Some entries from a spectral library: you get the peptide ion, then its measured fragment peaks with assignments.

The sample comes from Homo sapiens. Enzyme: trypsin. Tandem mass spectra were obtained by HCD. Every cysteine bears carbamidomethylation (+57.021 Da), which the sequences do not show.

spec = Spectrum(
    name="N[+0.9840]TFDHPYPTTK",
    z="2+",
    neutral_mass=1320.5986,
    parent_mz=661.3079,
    peaks={
    1157.494: (6, "b10-H2O+"),
    1076.584: 5,
    1056.445: (17, "b9-H2O+"),
    958.463: (9, "y8+"),
    876.351: (43, "b7+"),
    848.361: (15, "a7+"),
    843.438: (14, "y7+"),
    825.430: (16, "y7-H2O+"),
    713.288: (8, "b6+"),
    706.378: (100, "y6+"),
    688.368: (7, "y6-H2O+"),
    652.301: (25, "precursor-H2O++"),
    643.305: 15,
    617.248: 4,
    616.236: (56, "b5+"),
    609.327: (5, "y5+"),
    603.792: (15, "y10++"),
    588.240: (42, "a5+"),
    579.245: (5, "b10-H2O++"),
    553.265: (5, "y9++"),
    531.270: 31,
    479.740: (5, "y8++"),
    446.261: (86, "y4+"),
    428.251: (20, "y4-H2O+"),
    422.222: (19, "y7++"),
    400.161: (9, "FDH internal"),
    380.167: 5,
    359.193: 8,
    349.210: (5, "y3+"),
    346.141: (7, "b3-H2O+"),
    343.315: 4,
    343.273: 4,
    264.903: 3,
    263.107: 4,
    253.093: (9, "DH internal"),
    248.161: (36, "y2+"),
    233.129: 5,
    230.957: 3,
    230.150: (13, "y2-H2O+"),
    225.098: (5, "DH-CO internal"),
    219.624: 3,
    217.082: (19, "b2+"),
    208.072: 4,
    189.087: (24, "a2+"),
    175.119: 5,
    148.914: 3,
    147.123: 2,
    147.113: (25, "y1+"),
    144.065: 6,
    130.086: (18, "y1-NH3+"),
    129.103: (28, "y1-H2O+"),
    120.081: (32, "imm. F"),
    120.076: 2,
    113.124: 2,
    110.072: (33, "imm. H")
}
)
Chance of being right: 99%

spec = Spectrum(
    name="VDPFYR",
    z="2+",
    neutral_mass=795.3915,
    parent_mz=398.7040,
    peaks={
    791.481: 2,
    766.267: 1,
    697.334: (2, "y5+"),
    692.407: 10,
    593.292: 2,
    582.305: (100, "y4+"),
    565.282: (7, "y4-NH3+"),
    545.345: 9,
    485.251: (54, "y3+"),
    468.222: (2, "y3-NH3+"),
    416.298: 5,
    396.240: 4,
    390.705: 2,
    390.209: 5,
    389.200: 5,
    380.688: 2,
    368.189: 6,
    359.677: 11,
    359.182: 3,
    346.709: 7,
    338.183: (23, "y2+"),
    333.684: 5,
    331.652: 2,
    324.679: 2,
    321.156: (6, "y2-NH3+"),
    310.646: 1,
    305.992: 19,
    304.164: 6,
    303.669: 10,
    300.156: 11,
    295.994: 2,
    295.012: 6,
    291.656: (51, "y4++"),
    289.163: 2,
    283.144: (2, "y4-NH3++"),
    282.145: 5,
    281.981: 5,
    272.161: 2,
    254.150: 11,
    245.128: (7, "PF internal"),
    237.991: 3,
    219.149: 2,
    217.134: (13, "PF-CO internal"),
    215.102: (12, "b2+"),
    206.092: 2,
    200.138: 1,
    187.108: (21, "a2+"),
    187.093: 2,
    187.088: 2,
    187.072: 19,
    175.119: (24, "y1+"),
    173.129: 2,
    171.077: 5,
    169.098: 16,
    169.061: 5,
    158.093: (6, "y1-NH3+"),
    147.113: 2,
    143.118: 5,
    136.076: (6, "imm. Y"),
    130.086: 2,
    129.102: 5,
    120.081: (9, "imm. F"),
    116.071: 2,
    110.072: 2
}
)
Chance of being right: 99%